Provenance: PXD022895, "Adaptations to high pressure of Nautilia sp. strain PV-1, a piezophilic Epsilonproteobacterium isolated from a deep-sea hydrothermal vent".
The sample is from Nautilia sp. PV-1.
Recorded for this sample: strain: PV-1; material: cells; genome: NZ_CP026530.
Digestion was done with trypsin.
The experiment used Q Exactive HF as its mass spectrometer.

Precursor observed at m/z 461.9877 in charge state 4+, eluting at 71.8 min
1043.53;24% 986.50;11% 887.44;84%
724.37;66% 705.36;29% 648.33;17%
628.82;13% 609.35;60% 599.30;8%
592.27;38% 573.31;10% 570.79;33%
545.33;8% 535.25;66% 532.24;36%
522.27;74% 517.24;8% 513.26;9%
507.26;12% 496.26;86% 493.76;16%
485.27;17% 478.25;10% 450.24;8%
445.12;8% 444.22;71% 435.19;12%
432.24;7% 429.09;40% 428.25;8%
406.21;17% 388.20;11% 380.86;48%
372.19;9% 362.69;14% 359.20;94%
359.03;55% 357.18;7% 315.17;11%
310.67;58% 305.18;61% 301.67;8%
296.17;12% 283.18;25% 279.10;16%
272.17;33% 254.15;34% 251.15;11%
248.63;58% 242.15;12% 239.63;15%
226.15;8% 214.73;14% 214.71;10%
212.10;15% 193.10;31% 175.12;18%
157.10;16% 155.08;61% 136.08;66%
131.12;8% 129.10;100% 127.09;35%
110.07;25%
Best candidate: GYKGEIGPGVYDIHSPR
Estimated confidence: 99%
PTMs: none | Chemical formula: C83H125N23O25 | Theoretical neutral mass: 1843.9217 Da | Matched intensity: 81% | Precursor neutral mass: 1843.922 Da | Order not shown by the fragments: G1-G4
Peak identities: 129.10 int(GV-CO); 359.20 y3; 496.26 y4; 887.44 y7; 522.27 y9++; 444.22 y7++; 136.08 imm. Y; 535.25 b5; 724.37 y6; 305.18 y5++; 155.08 int(GP); 609.35 y5; 248.63 y4++; 380.86 y10+++; 532.24 int(PGVYD); 127.09 int(GP-CO); 254.15 int(PGV); 570.79 y10++; 272.17 y2; 193.10 a2; 705.36 b7; 110.07 imm. H; 1043.53 y9; 175.12 y1; 406.21 b4; 648.33 b6; 493.76 y8++; 279.10 int(YD); 157.10 int(GV); 239.63 y4-H2O++; 212.10 int(GPG); 362.69 y6++; 296.17 y5-H2O++; 435.19 int(GVYD); 507.26 a5; 315.17 int(KGE); 251.15 int(IH); 388.20 b4-H2O; 986.50 y8; 478.25 y4-H2O; 513.26 y9-H2O++; 517.24 b5-H2O; 599.30 y11++; 428.25 int(KGEI); 357.18 int(GEIG)